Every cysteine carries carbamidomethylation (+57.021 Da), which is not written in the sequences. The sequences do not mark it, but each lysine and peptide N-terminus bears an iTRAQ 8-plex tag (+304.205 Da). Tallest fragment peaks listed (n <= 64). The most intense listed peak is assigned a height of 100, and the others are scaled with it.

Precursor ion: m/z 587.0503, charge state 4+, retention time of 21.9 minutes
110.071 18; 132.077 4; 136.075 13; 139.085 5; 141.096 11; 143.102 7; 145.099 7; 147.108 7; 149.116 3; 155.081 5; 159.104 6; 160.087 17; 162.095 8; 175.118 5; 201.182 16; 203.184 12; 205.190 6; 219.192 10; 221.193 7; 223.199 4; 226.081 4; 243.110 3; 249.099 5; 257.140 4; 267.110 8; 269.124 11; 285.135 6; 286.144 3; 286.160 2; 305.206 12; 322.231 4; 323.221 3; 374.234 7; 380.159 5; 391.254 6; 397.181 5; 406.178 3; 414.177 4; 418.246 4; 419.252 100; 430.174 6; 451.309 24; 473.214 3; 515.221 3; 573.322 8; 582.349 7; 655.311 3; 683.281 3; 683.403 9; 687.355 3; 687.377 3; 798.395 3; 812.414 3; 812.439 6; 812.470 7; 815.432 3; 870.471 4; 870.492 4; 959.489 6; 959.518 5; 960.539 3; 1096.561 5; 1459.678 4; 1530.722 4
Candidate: NPGNQAAYEHFETMK
Confidence in the match: secure, 99%
Chemical formula: C89[13C]14H157N27[15N]2O31S | Mass error: -0.4 ppm | Explained intensity: 47% | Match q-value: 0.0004 | Protein match: Vinculin (Vcl, Q64727) | Species: Mus musculus | Neutral mass: 2344.172 Da
Fragment annotation:
ion	m/z
b1	419.252
y1	451.309
H immonium	110.071
Y immonium	136.075
y3	683.403
b3	573.322
y2	582.349
a1	391.254
y4	812.439
internal PGNQ	397.181
internal PG	155.081
y5	959.518
y6	1096.561
y10	1530.722
y9	1459.678
b4	687.377
b5	815.432
b5-NH3	798.395
internal HFET	515.221

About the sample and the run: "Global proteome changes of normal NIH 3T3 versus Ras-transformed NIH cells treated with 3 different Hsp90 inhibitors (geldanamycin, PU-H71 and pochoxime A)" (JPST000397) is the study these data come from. Source organism: Mus musculus. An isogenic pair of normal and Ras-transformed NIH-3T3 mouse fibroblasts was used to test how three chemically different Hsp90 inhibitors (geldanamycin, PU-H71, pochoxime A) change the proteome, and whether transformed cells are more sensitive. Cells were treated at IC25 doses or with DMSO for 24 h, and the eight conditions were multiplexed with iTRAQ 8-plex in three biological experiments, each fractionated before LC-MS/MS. Conditions of this sample: material: cultured fibroblast cells; time: 24 h treatment; medium: DMEM with 10% fetal bovine serum; mixed in run: normal NIH-3T3 and Ras-transformed NIH-3T3 cells treated with vehicle (DMSO), geldanamycin, PU-H71 or pochoxime A. The proteins underwent trypsin digestion. These spectra were measured on TripleTOF 5600.